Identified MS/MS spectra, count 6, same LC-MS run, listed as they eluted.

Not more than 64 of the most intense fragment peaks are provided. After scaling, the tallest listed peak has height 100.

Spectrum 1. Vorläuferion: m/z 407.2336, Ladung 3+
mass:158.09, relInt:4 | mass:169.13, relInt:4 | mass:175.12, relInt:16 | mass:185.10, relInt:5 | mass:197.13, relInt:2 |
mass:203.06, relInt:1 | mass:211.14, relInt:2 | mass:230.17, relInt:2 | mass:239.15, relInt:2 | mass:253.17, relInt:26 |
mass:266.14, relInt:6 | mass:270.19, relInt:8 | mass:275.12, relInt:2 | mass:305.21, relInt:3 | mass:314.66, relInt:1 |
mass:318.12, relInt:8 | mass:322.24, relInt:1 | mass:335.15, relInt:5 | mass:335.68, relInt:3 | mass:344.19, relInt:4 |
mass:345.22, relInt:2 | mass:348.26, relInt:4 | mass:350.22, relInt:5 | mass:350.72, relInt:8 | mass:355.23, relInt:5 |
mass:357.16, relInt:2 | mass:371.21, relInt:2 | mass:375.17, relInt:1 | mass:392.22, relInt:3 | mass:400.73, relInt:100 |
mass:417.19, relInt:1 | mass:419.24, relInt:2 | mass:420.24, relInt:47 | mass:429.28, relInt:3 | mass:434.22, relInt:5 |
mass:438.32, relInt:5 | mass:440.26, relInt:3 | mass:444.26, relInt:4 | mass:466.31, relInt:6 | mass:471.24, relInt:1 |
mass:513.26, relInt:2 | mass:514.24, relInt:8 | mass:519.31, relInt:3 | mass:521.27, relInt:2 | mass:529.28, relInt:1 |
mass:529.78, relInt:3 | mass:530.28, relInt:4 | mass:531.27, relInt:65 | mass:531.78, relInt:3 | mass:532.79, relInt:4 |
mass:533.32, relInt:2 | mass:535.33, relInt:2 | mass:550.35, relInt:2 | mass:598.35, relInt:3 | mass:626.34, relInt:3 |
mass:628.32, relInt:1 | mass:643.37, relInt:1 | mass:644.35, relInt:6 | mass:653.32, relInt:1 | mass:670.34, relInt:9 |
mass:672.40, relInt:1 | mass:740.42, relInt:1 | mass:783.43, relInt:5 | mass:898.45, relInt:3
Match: (tmtpro)-DIRPVC(cam)R
Conf.: 0.99
Mods: a TMTpro tag on the N-terminus and carbamidomethylation on C6
Chemical formula: C45[13C]7H91N15[15N]2O14S
Intensity explained: 71%
Order not fixed by the main ion series: none
Fragment assignments:
175.12 y1
335.15 y2
434.22 y3
531.27 y4
266.14 y4++
344.19 y5++
400.73 y6++
420.24 b1
533.32 b2
345.22 b3++
158.09 y1-NH3
318.12 y2-NH3
417.19 y3-NH3
513.26 y4-H2O
514.24 y4-NH3
670.34 y5-NH3
335.68 y5-NH3++
783.43 y6-NH3
392.22 y6-NH3++
672.40 b3-NH3
169.13 internal PV-CO
197.13 internal PV
270.19 internal IR
357.16 internal PVC(cam)
466.31 internal IRPV
305.21 intact tag

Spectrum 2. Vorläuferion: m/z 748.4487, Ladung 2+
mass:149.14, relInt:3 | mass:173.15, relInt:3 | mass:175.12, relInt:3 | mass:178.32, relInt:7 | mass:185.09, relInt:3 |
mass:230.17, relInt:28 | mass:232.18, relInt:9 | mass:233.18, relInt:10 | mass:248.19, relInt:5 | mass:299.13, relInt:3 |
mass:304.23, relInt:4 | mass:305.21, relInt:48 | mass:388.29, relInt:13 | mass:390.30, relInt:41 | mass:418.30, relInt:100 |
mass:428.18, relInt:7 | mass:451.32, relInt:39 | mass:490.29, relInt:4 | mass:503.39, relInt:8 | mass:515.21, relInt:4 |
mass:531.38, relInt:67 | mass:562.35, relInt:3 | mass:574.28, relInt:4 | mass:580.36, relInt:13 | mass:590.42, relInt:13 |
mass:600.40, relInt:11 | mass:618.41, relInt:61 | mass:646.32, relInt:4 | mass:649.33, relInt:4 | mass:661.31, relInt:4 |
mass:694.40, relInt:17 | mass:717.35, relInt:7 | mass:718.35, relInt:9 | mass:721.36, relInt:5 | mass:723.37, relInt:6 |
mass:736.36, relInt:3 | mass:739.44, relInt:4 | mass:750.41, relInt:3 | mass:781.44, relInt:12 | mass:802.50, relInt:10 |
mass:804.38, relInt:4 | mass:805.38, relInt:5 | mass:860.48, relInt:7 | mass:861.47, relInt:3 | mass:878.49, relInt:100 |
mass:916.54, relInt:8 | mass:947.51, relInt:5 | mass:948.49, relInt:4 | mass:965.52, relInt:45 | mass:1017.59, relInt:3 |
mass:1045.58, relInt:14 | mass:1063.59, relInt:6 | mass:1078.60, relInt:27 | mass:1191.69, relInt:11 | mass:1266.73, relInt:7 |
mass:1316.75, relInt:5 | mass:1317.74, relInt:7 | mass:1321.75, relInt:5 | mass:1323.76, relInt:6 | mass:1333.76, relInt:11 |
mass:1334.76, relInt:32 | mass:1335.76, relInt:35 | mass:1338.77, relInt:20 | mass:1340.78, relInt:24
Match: (tmtpro)-LLSPSNEK(tmtpro)
Conf.: 0.99
Mods: a TMTpro tag on the N-terminus and a TMTpro tag on K8
Chemical formula: C54[13C]14H116N12[15N]4O20
Intensity explained: 68%
Order not fixed by the main ion series: none
Fragment assignments:
451.32 y1
580.36 y2
694.40 y3
781.44 y4
878.49 y5
965.52 y6
1078.60 y7
418.30 b1
531.38 b2
618.41 b3
802.50 b5
916.54 b6
1045.58 b7
562.35 y2-H2O
860.48 y5-H2O
861.47 y5-NH3
947.51 y6-H2O
948.49 y6-NH3
600.40 b3-H2O
390.30 a1
503.39 a2
590.42 a3
1017.59 a7
739.44 prec-H2O++
185.09 internal SP
299.13 internal PSN
428.18 internal PSNE
305.21 intact tag

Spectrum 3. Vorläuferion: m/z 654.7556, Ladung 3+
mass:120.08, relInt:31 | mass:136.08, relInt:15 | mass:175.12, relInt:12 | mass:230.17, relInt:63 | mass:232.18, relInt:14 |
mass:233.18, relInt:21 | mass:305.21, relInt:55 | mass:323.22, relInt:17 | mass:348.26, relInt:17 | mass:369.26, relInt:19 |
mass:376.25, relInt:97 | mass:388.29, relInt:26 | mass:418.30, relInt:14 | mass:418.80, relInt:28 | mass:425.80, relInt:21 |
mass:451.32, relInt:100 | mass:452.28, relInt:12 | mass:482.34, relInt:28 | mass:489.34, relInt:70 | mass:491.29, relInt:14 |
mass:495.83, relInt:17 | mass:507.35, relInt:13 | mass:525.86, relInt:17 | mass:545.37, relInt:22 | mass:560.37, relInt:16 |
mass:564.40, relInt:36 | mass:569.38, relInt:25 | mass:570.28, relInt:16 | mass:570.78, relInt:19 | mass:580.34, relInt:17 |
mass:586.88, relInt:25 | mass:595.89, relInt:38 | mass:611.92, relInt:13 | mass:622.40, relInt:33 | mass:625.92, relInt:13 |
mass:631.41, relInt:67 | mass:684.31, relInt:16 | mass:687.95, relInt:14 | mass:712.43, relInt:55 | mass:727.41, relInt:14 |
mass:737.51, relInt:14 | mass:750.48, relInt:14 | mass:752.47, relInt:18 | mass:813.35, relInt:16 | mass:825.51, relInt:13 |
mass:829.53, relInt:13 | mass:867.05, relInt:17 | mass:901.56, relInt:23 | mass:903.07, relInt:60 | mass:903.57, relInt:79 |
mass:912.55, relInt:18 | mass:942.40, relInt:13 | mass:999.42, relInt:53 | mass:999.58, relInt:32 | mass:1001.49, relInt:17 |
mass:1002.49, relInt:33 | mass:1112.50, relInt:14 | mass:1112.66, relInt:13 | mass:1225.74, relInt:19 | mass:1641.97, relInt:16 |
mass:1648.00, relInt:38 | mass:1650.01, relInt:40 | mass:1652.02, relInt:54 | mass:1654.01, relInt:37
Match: (tmtpro)-K(tmtpro)LLSSLGGFK(tmtpro)
Conf.: 0.99
Mods: a TMTpro tag on the N-terminus, a TMTpro tag on K1 and a TMTpro tag on K10
Chemical formula: C73[13C]21H159N15[15N]6O22
Intensity explained: 27%
Order not fixed by the main ion series: G7-F9
Fragment assignments:
451.32 y1
712.43 y4
825.51 y5
912.55 y6
999.58 y7
1112.66 y8
1225.74 y9
737.51 b1
369.26 b1++
425.80 b2++
482.34 b3++
525.86 b4++
569.38 b5++
625.92 b6++
560.37 b5-H2O++
120.08 imm. F
305.21 intact tag

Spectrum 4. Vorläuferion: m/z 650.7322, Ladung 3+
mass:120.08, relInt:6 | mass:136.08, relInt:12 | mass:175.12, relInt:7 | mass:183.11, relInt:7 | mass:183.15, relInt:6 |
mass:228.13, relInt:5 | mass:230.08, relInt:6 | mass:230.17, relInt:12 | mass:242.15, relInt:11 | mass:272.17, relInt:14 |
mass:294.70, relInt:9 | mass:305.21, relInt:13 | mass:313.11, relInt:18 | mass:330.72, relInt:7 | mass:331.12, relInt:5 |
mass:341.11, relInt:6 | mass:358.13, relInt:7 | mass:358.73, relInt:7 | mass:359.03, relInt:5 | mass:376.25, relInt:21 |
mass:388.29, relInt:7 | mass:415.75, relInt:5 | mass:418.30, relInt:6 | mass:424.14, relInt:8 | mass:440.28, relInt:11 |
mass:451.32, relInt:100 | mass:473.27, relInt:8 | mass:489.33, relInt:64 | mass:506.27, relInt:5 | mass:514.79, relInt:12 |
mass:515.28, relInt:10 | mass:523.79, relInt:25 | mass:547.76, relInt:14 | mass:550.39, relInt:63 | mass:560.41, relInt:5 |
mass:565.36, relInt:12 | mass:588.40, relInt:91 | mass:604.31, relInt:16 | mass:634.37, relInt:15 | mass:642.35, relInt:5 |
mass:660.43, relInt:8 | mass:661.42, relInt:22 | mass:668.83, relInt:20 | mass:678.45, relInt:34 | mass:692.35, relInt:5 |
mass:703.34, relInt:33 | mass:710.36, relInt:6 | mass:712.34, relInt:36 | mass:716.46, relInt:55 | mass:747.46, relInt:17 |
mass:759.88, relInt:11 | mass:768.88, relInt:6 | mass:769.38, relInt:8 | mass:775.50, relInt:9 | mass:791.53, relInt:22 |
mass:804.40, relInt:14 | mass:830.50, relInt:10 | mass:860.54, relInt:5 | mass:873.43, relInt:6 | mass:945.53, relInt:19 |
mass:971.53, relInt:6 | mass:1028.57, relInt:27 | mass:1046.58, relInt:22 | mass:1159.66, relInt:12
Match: (tmtpro)-ALVQNDTLLQVK(tmtpro)
Conf.: 0.99
Mods: a TMTpro tag on the N-terminus and a TMTpro tag on K12
Chemical formula: C75[13C]14H154N18[15N]4O25
Intensity explained: 59%
Order not fixed by the main ion series: none
Fragment assignments:
451.32 y1
550.39 y2
678.45 y3
791.53 y4
376.25 b1
489.33 b2
588.40 b3
716.46 b4
830.50 b5
945.53 b6
1046.58 b7
1159.66 b8
660.43 y3-H2O
661.42 y3-NH3
1028.57 b7-H2O
560.41 a3
228.13 internal VQ
230.08 internal ND
242.15 internal LQ
313.11 internal NDT-H2O
331.12 internal NDT
358.13 internal QND
305.21 intact tag

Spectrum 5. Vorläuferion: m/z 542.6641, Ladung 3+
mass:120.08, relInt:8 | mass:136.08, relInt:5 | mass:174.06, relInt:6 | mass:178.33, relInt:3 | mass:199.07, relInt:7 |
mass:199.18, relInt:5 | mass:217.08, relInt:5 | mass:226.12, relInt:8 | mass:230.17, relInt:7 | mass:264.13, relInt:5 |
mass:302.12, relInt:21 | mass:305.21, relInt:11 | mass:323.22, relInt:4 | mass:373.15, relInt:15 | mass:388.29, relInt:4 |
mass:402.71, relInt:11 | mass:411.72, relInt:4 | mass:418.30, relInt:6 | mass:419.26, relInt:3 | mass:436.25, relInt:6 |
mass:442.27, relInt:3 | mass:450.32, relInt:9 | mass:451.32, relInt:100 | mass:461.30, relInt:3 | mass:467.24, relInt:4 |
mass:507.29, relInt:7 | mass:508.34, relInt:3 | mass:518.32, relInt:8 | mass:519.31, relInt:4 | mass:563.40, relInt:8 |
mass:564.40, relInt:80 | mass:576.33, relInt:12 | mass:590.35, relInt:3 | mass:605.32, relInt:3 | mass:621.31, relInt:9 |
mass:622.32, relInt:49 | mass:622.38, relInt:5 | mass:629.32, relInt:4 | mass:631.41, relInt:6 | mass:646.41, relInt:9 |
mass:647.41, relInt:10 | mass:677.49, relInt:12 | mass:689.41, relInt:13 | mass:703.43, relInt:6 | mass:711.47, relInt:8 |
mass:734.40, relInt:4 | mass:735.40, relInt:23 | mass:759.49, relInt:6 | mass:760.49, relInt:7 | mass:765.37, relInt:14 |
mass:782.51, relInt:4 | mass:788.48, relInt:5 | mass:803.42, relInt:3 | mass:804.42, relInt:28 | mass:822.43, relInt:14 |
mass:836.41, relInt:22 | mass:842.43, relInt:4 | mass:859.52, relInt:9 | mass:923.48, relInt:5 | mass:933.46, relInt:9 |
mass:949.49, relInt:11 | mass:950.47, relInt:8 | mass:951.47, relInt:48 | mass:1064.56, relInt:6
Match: (tmtpro)-DVMDALILK(tmtpro)
Conf.: 0.99
Mods: a TMTpro tag on the N-terminus and a TMTpro tag on K9
Chemical formula: C61[13C]14H130N12[15N]4O20S
Intensity explained: 34%
Order not fixed by the main ion series: D1-V2, M3-D4
Fragment assignments:
451.32 y1
564.40 y2
677.49 y3
519.31 b2
765.37 b4
836.41 b5
949.49 b6
305.21 intact tag
Likely co-fragmented peptide: (tmtpro)-MADLSELLK(tmtpro)/3 at m/z 543.32, with b2 507.29, b3 622.32, b4 735.40, b5 822.43, b6 951.47, b7 1064.56

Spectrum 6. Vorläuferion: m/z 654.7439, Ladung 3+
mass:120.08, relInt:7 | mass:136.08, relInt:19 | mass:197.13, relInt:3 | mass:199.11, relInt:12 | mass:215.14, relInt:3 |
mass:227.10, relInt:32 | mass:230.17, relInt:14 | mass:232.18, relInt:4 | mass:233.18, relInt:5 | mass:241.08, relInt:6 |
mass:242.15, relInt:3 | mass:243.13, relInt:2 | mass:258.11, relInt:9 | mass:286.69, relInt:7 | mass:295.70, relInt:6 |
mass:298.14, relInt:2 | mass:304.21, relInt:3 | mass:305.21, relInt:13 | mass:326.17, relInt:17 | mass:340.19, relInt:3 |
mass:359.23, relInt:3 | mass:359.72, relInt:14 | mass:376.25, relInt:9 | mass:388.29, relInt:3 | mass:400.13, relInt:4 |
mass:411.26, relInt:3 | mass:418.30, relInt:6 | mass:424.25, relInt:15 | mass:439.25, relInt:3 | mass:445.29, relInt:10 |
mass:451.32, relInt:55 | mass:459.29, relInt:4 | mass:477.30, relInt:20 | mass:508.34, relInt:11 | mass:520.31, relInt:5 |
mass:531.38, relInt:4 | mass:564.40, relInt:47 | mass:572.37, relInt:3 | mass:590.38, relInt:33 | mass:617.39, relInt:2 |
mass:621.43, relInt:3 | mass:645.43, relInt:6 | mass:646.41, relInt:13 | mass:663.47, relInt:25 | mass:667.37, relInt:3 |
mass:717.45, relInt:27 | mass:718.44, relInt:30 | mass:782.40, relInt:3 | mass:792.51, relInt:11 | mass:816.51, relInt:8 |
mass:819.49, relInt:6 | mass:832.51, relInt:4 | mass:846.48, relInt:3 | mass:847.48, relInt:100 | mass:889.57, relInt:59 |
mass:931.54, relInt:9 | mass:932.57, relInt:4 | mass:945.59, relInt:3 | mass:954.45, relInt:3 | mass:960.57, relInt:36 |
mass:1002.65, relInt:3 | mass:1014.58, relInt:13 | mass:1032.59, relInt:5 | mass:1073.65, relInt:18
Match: (tmtpro)-ATLQEILPEVLK(tmtpro)
Conf.: 0.99
Mods: a TMTpro tag on the N-terminus and a TMTpro tag on K12
Chemical formula: C78[13C]14H158N16[15N]4O25
Intensity explained: 70%
Order not fixed by the main ion series: none
Fragment assignments:
451.32 y1
564.40 y2
663.47 y3
792.51 y4
889.57 y5
445.29 y5++
1002.65 y6
376.25 b1
477.30 b2
590.38 b3
718.44 b4
847.48 b5
960.57 b6
1073.65 b7
459.29 b2-H2O
572.37 b3-H2O
819.49 a5
932.57 a6
197.13 internal TL-H2O
199.11 internal PE-CO
215.14 internal TL
227.10 internal PE
242.15 internal LQ
243.13 internal EI
258.11 internal QE
326.17 internal PEV
340.19 internal LPE
439.25 internal LPEV
305.21 intact tag

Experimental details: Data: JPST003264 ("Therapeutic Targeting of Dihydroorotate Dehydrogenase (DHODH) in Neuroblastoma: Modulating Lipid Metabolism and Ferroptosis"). Source species: Homo sapiens. The study tests whether the multi-kinase inhibitor Regorafenib acts through DHODH inhibition in neuroblastoma. Proteomes of SK-N-BE(2)C cells treated with Regorafenib or DMSO were compared with DHODH shRNA knockdown and LacZ control cells, three biological replicates each. All samples were multiplexed in one TMTpro 18-plex set and fractionated. Cells lysed in SDC/SLS phase-transfer buffer, reduced, alkylated, Lys-C/trypsin digested, TMTpro 18-plex labelled, pooled, high-pH reversed-phase fractionated into 8 fractions; nano-LC C18 50 min gradient, Orbitrap Fusion Lumos DDA HCD MS2. Sample conditions: strain: SK-N-BE(2)C; material: cells; medium: DMEM with 10% fetal bovine serum; mixed conditions: Regorafenib vs DMSO vehicle, DHODH shRNA knockdown vs LacZ control; fraction: fraction 7. The proteins were cleaved with trypsin. For these measurements the instrument was Orbitrap Fusion Lumos and fragmentation was done by HCD.